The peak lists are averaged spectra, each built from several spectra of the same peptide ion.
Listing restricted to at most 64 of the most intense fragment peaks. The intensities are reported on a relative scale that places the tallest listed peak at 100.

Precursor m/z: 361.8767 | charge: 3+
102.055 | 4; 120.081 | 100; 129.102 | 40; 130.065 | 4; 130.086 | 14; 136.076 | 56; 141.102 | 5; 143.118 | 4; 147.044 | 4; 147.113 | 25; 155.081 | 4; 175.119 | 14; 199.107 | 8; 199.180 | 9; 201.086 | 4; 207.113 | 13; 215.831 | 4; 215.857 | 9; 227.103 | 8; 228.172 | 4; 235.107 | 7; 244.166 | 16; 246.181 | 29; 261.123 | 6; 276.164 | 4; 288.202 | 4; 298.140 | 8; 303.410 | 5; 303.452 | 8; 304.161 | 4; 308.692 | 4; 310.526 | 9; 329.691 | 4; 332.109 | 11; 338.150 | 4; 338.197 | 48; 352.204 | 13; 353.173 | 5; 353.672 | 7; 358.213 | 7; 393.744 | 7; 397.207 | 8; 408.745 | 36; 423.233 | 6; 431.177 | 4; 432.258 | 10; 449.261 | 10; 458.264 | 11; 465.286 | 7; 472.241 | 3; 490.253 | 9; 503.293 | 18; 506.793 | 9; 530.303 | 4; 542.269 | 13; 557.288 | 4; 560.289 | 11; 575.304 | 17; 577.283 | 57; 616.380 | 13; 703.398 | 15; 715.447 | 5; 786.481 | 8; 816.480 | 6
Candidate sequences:
1. APEAVIAKER (0.99)
Modified residues: none; Chemical formula: C47H82N14O15; Intensity explained: 22%; Protein: Valine--tRNA ligase (valS, P07118); Location: 919-928; Protein's organism: Escherichia coli; Order taken from the database: none
Assignments:
102.055 | 4 [imm(E)]; 120.081 | 100 [?]; 129.102 | 40 [?]; 130.065 | 4 [?]; 130.086 | 14 [?]; 136.076 | 56 [?]; 141.102 | 5 [a2+]; 143.118 | 4 [?]; 147.044 | 4 [?]; 147.113 | 25 [?]; 155.081 | 4 [?]; 175.119 | 14 [y1+]; 199.107 | 8 [?]; 199.180 | 9 [?]; 201.086 | 4 [?]; 207.113 | 13 [?]; 215.831 | 4 [?]; 215.857 | 9 [?]; 227.103 | 8 [?]; 228.172 | 4 [?]; 235.107 | 7 [?]; 244.166 | 16 [?]; 246.181 | 29 [?]; 261.123 | 6 [?]; 276.164 | 4 [?]; 288.202 | 4 [?]; 298.140 | 8 [b3+]; 303.410 | 5 [?]; 303.452 | 8 [?]; 304.161 | 4 [y2+]; 308.692 | 4 [y5++]; 310.526 | 9 [?]; 329.691 | 4 [?]; 332.109 | 11 [?]; 338.150 | 4 [?]; 338.197 | 48 [y9+++]; 352.204 | 13 [?]; 353.173 | 5 [?]; 353.672 | 7 [?]; 358.213 | 7 [?]; 393.744 | 7 [y7++]; 397.207 | 8 [?]; 408.745 | 36 [?]; 423.233 | 6 [?]; 431.177 | 4 [?]; 432.258 | 10 [y3+]; 449.261 | 10 [y8-H2O++]; 458.264 | 11 [y8++]; 465.286 | 7 [?]; 472.241 | 3 [?]; 490.253 | 9 [?]; 503.293 | 18 [y4+]; 506.793 | 9 [y9++]; 530.303 | 4 [?]; 542.269 | 13 [?]; 557.288 | 4 [?]; 560.289 | 11 [?]; 575.304 | 17 [?]; 577.283 | 57 [?]; 616.380 | 13 [y5+]; 703.398 | 15 [?]; 715.447 | 5 [y6+]; 786.481 | 8 [y7+]; 816.480 | 6 [?]

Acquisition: Source species: Escherichia coli. The fragments were produced by HCD.